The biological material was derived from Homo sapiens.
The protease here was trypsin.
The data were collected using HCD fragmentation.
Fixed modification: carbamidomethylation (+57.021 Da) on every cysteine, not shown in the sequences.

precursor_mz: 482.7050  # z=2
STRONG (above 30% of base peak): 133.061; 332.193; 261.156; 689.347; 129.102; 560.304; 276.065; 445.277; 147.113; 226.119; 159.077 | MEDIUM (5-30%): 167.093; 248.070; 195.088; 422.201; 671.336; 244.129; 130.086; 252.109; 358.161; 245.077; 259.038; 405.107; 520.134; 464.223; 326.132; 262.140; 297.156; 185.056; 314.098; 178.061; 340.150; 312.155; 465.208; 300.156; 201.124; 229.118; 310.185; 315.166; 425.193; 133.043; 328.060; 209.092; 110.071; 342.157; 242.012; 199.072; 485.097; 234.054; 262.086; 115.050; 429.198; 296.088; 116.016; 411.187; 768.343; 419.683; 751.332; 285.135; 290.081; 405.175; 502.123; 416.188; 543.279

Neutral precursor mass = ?
Neutral mass: 963.395 Da; formula: (m/z − 1.00728) × 2.

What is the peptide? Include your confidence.
DCQ(deam)DIANK (prob. 0.99)

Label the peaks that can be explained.
mz,ion
332.193,y3
261.156,y2
689.347,y6
129.102,y1-18
560.304,y5
276.065,b2
445.277,y4
147.113,y1
248.070,a2
671.336,y6-18
244.129,y2-17
130.086,y1-17
358.161,int. Q(deam)DI
245.077,int. Q(deam)D
405.107,b3
520.134,b4
300.156,int. DIA
201.124,int. DI-28
229.118,int. DI
315.166,y3-17
425.193,y7^2+
133.043,imm. C(cam)
262.086,int. CQ(deam)-28
429.198,int. Q(deam)DIA
290.081,int. CQ(deam)
502.123,b4-18
416.188,y7-18^2+
543.279,y5-17

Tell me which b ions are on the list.
b2, b3 and b4.

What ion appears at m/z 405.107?
The peak at m/z 405.107 is the ion b3, which here means the first 3 residues (DCQ), charge 1+.

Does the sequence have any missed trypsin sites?
None present.